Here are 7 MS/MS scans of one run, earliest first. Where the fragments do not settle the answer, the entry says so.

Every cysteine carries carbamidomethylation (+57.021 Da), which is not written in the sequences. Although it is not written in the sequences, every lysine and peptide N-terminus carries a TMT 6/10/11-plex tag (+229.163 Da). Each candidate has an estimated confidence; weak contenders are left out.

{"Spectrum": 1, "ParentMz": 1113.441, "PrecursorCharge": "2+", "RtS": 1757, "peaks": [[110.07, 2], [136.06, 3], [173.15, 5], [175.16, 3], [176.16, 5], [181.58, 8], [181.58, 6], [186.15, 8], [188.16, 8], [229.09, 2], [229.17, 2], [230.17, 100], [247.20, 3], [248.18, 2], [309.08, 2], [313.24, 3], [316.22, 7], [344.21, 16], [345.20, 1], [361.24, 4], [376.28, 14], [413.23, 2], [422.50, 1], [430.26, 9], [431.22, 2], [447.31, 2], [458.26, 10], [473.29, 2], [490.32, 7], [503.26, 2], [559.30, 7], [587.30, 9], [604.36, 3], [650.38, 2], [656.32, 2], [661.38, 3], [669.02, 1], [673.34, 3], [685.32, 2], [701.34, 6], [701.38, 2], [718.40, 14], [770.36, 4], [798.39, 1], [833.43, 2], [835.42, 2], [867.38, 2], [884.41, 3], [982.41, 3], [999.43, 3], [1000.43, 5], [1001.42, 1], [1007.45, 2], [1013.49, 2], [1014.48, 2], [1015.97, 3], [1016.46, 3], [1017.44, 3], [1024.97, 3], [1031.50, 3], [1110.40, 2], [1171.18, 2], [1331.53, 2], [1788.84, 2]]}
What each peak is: intact tag = 230.17; b1 = 344.21; y1 = 376.28; y5 = 718.40; b2 = 458.26; b3 = 587.30; a2 = 430.26; y2 = 490.32; a3 = 559.30; a1 = 316.22; b4 = 701.34; y7 = 1000.43; b5-98 = 770.36; b7-98 = 999.43; y4 = 661.38; y8-98 = 1031.50; a4 = 673.34; y3 = 604.36; b6-98 = 884.41; y2-17 = 473.29; y6 = 833.43; y5-17 = 701.38; int(GGN) = 229.09
Match: NNENS[+79.9663]NDES[+79.9663]DGGNNK, probability 0.99
Explained intensity: 67%
Measured neutral mass: 2224.867 Da
Residues whose order the peaks leave open: S5-E8

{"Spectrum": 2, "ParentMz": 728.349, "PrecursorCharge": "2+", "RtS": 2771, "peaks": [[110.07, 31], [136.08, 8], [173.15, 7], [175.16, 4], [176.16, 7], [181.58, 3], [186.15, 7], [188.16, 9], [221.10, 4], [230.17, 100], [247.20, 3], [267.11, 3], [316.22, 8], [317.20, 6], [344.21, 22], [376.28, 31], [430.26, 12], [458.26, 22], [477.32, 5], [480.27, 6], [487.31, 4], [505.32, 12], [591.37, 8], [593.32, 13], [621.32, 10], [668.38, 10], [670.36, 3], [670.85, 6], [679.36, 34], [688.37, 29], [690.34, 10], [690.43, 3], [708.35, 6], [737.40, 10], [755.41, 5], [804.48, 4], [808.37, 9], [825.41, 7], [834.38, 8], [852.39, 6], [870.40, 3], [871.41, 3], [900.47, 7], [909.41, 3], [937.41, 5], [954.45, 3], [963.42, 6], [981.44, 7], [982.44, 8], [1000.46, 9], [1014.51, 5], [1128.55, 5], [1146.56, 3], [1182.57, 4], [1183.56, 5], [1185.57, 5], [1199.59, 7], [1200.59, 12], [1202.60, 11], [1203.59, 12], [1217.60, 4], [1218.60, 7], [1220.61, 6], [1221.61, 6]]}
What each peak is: intact tag = 230.17; precursor-98^2 = 679.36; y1 = 376.28; b2 = 458.26; b1 = 344.21; a3 = 593.32; y2 = 505.32; a2 = 430.26; y3 = 668.38; y4-98 = 737.40; b4-98 = 690.34; b3 = 621.32; imm Y = 136.08; b6-98 = 982.44; a1 = 316.22; y5-98 = 900.47; y6-98 = 1014.51; y2-18 = 487.31
Match: NNYS[+79.9663]YEK, probability 0.99
Explained intensity: 51%
Measured neutral mass: 1454.683 Da
Residues whose order the peaks leave open: none

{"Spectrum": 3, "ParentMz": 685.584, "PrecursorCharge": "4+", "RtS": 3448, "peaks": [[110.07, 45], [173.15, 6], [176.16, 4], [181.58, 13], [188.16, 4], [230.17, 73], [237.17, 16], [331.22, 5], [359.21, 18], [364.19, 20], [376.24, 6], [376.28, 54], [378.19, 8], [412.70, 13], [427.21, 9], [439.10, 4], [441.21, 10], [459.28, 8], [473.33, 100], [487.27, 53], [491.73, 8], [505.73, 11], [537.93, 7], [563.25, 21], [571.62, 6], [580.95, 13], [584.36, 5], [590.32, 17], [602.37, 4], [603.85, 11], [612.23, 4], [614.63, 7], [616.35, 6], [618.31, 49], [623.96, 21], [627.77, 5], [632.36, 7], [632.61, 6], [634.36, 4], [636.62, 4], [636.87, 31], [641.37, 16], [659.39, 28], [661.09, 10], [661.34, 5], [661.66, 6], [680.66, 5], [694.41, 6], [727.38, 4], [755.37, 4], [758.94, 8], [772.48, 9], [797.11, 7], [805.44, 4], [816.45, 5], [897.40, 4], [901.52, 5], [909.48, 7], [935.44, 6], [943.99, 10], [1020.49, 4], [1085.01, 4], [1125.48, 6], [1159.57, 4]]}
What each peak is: y2 = 473.33; intact tag = 230.17; y1 = 376.28; b2 = 487.27; b3 = 618.31; imm H = 110.07; y4 = 659.39; b8-98^2 = 563.25; b1 = 359.21; a3 = 590.32; y2^2 = 237.17; b5-98^2 = 412.70; b7-98^2 = 505.73; precursor-98^4 = 661.09; b6-98^2 = 441.21; y13-98^2 = 943.99; y5 = 772.48; y9^2 = 758.94; b4^2 = 378.19; a2 = 459.28; y12^2 = 909.48; int(EKE) = 616.35; y8^2 = 694.41; b8-98 = 1125.48; b12-98^2 = 935.44; b9-98^2 = 627.77; y10^2 = 816.45; a1 = 331.22; precursor-98^4 13C = 661.34; y3-18 = 584.36; y6 = 901.52; b4 = 755.37; b14-98^2 = 1020.49; a4 = 727.38; y3 = 602.37; b15-98^2 = 1085.01; b8^2 = 612.23
Match: EQMHS[+79.9663]GEDEKEELGEPK, probability 0.99
Explained intensity: 73%
Measured neutral mass: 2738.307 Da
Residues whose order the peaks leave open: G6-E7, K10-E11

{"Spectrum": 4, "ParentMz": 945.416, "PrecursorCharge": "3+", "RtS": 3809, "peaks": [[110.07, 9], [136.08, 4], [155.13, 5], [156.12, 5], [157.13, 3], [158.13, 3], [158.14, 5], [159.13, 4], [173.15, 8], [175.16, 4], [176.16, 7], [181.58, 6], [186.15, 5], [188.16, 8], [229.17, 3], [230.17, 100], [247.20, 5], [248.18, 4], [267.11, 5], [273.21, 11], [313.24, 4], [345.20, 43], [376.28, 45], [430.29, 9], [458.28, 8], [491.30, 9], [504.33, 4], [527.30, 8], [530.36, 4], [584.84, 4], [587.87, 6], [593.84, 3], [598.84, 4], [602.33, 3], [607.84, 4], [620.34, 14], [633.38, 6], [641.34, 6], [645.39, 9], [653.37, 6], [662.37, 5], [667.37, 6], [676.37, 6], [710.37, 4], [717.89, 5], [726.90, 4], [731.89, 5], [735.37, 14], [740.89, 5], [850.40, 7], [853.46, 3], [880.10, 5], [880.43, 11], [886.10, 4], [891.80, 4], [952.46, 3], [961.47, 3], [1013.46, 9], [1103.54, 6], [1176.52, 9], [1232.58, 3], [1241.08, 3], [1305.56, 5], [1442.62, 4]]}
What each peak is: intact tag = 230.17; y1 = 376.28; b1 = 345.20; y3 = 620.34; y4 = 735.37; y6 = 1013.46; a2 = 430.29; imm H = 110.07; y2 = 491.30; b2 = 458.28; b3-98 = 527.30; y5 = 850.40; b4-98 = 641.34; b8-98^2 = 676.37; b9-98^2 = 740.89; imm Y = 136.08; b7-98^2 = 607.84; y3-18 = 602.33
Match: DIS[+79.9663]NSKEHEY[+79.9663]YDDEDK, probability 0.45; else DIS[+79.9663]NS[+79.9663]KEHEYYDDEDK, probability 0.40; else DISNS[+79.9663]KEHEY[+79.9663]YDDEDK, probability 0.05
Measured neutral mass: 2833.226 Da

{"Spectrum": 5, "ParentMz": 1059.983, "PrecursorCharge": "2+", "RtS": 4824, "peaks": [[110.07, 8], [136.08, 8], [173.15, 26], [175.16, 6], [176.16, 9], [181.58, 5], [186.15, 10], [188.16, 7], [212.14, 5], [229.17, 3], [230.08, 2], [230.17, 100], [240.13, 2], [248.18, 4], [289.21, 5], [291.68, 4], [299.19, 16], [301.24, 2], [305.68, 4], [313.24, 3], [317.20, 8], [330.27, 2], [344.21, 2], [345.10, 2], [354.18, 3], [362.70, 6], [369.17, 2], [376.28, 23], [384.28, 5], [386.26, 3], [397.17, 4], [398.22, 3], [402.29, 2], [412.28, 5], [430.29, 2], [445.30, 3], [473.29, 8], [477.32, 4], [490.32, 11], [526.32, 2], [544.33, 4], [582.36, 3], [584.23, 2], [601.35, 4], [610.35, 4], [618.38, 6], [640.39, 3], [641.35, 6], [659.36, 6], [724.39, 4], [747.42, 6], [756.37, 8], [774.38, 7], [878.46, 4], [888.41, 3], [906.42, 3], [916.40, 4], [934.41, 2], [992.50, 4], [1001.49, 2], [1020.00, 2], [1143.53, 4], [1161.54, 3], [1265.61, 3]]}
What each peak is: intact tag = 230.17; y1 = 376.28; y2 = 490.32; b5-98 = 756.37; y2-17 = 473.29; y3 = 618.38; y4 = 747.42; b4-98 = 641.35; b2-98 = 412.28; b8-98 = 1143.53; y6 = 992.50; y3-17 = 601.35; b6-98 = 916.40; b1 = 397.17; y5 = 878.46; y8 = 1265.61; int(NDD) = 345.10; b3-98 = 526.32; a1 = 369.17
Match: S[+79.9663]LNDDCLNMEQNK, probability 0.99
Explained intensity: 48%
Measured neutral mass: 2117.951 Da
Residues whose order the peaks leave open: L2-D5, C6-L7

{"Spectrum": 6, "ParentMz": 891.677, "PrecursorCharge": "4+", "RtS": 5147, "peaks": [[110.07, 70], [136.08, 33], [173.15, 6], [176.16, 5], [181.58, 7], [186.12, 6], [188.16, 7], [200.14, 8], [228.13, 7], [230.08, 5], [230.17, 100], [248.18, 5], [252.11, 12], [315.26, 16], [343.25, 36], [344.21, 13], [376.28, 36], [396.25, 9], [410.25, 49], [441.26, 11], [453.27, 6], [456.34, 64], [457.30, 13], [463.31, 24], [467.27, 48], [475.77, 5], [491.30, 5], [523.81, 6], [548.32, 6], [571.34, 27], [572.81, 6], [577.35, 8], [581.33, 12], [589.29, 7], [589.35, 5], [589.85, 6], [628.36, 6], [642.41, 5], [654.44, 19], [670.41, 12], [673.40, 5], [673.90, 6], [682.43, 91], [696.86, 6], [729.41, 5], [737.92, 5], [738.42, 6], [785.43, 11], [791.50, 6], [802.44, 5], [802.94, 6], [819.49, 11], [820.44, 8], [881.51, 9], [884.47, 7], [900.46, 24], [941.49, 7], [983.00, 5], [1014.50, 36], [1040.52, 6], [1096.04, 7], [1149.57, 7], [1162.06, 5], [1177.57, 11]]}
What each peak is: intact tag = 230.17; b4 = 682.43; imm H = 110.07; b2 = 456.34; b5^2 = 410.25; b6^2 = 467.27; y1 = 376.28; b1 = 343.25; imm Y = 136.08; y2 = 463.31; a4 = 654.44; a1 = 315.26; int(HN) = 252.11; b8^2 = 581.33; b5 = 819.49; int(NI-28) = 200.14; y5 = 820.44; y3 = 577.35; int(NI) = 228.13; y9-98^2 13C = 738.42; a5 = 791.50; b8-17^2 = 572.81; b7^2 = 523.81; y8-98^2 13C = 673.90; y6^2 13C = 589.85; y6^2 = 589.35; y9-98^2 = 737.92; y8-98^2 = 673.40
Match: ILPEHNIDQDT[+79.9663]NYEES[+79.9663]VKNENSK, probability 0.70; else ILPEHNIDQDTNY[+79.9663]EES[+79.9663]VKNENSK, probability 0.30
Measured neutral mass: 3562.679 Da

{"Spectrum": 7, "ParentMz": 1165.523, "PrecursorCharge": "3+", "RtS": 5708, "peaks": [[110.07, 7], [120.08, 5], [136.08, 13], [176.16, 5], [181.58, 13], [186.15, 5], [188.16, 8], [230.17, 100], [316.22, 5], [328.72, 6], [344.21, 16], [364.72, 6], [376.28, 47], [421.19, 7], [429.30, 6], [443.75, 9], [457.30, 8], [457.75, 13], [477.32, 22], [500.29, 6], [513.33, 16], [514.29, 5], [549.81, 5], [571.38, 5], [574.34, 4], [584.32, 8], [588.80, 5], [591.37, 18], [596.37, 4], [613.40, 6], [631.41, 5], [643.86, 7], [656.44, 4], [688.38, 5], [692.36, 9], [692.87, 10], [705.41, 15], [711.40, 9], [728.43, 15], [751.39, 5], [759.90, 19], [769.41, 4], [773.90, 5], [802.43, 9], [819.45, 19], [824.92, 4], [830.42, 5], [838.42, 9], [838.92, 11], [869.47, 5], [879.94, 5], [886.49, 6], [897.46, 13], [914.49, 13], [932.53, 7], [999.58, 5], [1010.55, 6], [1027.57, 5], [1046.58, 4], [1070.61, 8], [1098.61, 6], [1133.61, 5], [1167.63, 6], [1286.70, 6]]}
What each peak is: intact tag = 230.17; y1 = 376.28; y2 = 477.32; y5 = 819.45; y3 = 591.37; b1 = 344.21; y4 = 705.41; imm Y = 136.08; y5-17 = 802.43; b9-17^2 = 584.32; b2 = 457.30; y6 = 932.53; b3 = 613.40; b9-17 = 1167.63; a2 = 429.30; y8 = 1133.61; y4-17 = 688.38; a1 = 316.22; imm F = 120.08; b3-17 = 596.37; y3-17 = 574.34; y7 = 1046.58
Match: NLRNGELASFS[+79.9663]Y[+79.9663]EM[+15.9949]ENTSNINNNTK, probability 0.30; else NLRNGELASFSY[+79.9663]EM[+15.9949]ENT[+79.9663]SNINNNTK, probability 0.25; else NLRNGELASFS[+79.9663]YEM[+15.9949]ENT[+79.9663]SNINNNTK, probability 0.10; else NLRNGELASFSY[+79.9663]EM[+15.9949]ENTS[+79.9663]NINNNTK, probability 0.05; else another sequence or form, probability 0.30
Measured neutral mass: 3493.547 Da

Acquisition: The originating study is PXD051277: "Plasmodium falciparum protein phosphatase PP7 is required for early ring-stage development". The sample under study is from Plasmodium falciparum 3D7. Experimental condition: strain: 3D7 DiCre PP7-HA:loxP; material: schizonts (saponin-lysed parasite pellet); medium: RPMI 1640 with Albumax II in human erythrocytes; extract: SMOAC phosphopeptide enrichment, basic reversed-phase fractionation; tmt channels: vehicle (DMSO) vs rapamycin-induced PP7 disruption, 5 each; fraction: fraction 4. Proteolysis was carried out with trypsin. Data were collected with HCD fragmentation on Orbitrap Eclipse.